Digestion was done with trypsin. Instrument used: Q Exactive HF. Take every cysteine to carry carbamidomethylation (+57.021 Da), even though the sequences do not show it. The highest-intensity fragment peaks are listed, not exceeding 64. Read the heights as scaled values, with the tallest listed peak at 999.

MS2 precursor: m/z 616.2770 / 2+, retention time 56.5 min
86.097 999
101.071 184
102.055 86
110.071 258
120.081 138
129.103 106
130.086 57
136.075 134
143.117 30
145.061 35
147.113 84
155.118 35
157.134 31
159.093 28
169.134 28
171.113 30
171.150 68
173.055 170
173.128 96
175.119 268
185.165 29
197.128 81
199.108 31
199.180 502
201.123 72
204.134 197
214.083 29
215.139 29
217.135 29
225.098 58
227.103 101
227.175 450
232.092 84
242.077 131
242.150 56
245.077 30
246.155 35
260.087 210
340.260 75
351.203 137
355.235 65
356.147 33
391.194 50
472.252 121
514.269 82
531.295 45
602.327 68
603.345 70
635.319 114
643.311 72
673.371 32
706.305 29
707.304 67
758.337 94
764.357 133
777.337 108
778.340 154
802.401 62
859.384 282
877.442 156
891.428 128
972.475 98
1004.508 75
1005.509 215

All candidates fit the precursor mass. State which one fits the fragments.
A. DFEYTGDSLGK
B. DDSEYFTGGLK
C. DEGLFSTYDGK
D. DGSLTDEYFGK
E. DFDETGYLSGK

D, peptide DGSLTDEYFGK.

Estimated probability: 99%
Peak assignments:
imm. L/I 86.097
y_7 859.384
b_3 260.087
y_2 204.134
b_2 173.055
imm. F 120.081
y_3 351.203
imm. Y 136.075
b_3-H2O 242.077
y_1-H2O 129.103
y_8 972.475
y_6 758.337
imm. E 102.055
y_1 147.113
a_3 232.092
y_4 514.269
y_5 643.311
y_1-NH3 130.086
a_2 145.061
Probably mixed in: ILLLAAEDSER/2 at m/z 615.34, with y_1 175.119, b_2 227.175, b_3 340.260, y_3 391.194, y_6 706.305, y_7 777.337